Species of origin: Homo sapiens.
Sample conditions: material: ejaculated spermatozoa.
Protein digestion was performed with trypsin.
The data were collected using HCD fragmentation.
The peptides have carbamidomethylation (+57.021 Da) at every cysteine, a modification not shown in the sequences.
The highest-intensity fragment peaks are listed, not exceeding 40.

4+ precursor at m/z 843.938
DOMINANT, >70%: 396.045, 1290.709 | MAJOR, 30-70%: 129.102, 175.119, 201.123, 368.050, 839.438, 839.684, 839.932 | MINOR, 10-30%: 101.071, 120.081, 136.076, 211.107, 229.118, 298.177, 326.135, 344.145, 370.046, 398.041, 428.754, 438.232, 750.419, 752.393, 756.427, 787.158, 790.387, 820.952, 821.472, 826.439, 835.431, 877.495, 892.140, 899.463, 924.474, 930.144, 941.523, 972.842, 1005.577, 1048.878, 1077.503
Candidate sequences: {"EVDLKDYEDQQKQLEQ(deam)VIAKDLLPSRDR": "good"}
Modifications: deamidation on Q16
Monoisotopic mass: 3371.7209 Da
Matched intensity: 50%
Backbone bonds with an ion: 11 of 27
Taxon: Homo sapiens
Neutral mass: 3371.723 Da
Order taken from the database: E1-V2, D6-Q11, Q16-D21, L22-D27
Labelled peaks: 839.684: prec-NH3++++, 839.932: prec-NH3++++ isotope, 201.123: a2, 175.119: y1, 839.438: prec-H2O++++, 941.523: y16++, 877.495: y15++, 930.144: y23+++, 820.952: y14++, 428.754: y7++, 229.118: b2, 344.145: b3, 1048.878: y26+++, 326.135: b3-H2O, 756.427: y13++, 972.842: y24+++, 136.076: imm Y, 1005.577: y17++, 101.071: imm Q, 211.107: b2-H2O, 298.177: LPS internal